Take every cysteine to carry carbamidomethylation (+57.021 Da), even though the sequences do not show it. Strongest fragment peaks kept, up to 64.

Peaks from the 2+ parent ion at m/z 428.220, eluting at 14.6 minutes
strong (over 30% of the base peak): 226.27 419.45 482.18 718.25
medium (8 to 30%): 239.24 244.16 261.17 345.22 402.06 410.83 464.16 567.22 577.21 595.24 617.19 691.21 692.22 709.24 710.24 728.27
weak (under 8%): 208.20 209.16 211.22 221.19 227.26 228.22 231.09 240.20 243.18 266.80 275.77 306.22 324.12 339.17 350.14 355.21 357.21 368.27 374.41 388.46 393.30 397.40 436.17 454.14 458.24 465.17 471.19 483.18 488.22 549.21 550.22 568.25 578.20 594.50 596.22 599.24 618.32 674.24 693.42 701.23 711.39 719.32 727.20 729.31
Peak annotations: y2 +NK (261.17) | y4 +NL (488.22) | y5 +E (617.19) | y6 +T (718.25) | b2 +HT (239.24) | b4 +EN (482.18) | b5 +L (595.24) | b6 +N (709.24) | y2-NH3 (244.16) | y3-NH3 (357.21) | y5-H2O (599.24) | b2-H2O (221.19) | b3-H2O (350.14) | b4-H2O (464.16) | b5-H2O (577.21) | b6-H2O (691.21) | b6-NH3 (692.22) | a5 (567.22) | prec-H2O^2 (419.45) | b4 13C (483.18) | b5 13C (596.22) | y5 13C (618.32) | y6 13C (719.32)
Matches:
1. HTENLNK (99%)
Modified residues: none | Elemental formula: C35H58N12O13 | Bonds covered: 6 of 6 | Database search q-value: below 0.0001 | Species: Bacillus subtilis | Stretches of unproven order: none

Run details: Species of origin: Bacillus subtilis subsp. subtilis NCIB 3610 = ATCC 6051 = DSM 10. Digestion of the proteins employed trypsin. Fragmentation type: HCD. Fragments were measured at unit resolution, so match them within 0.5 m/z.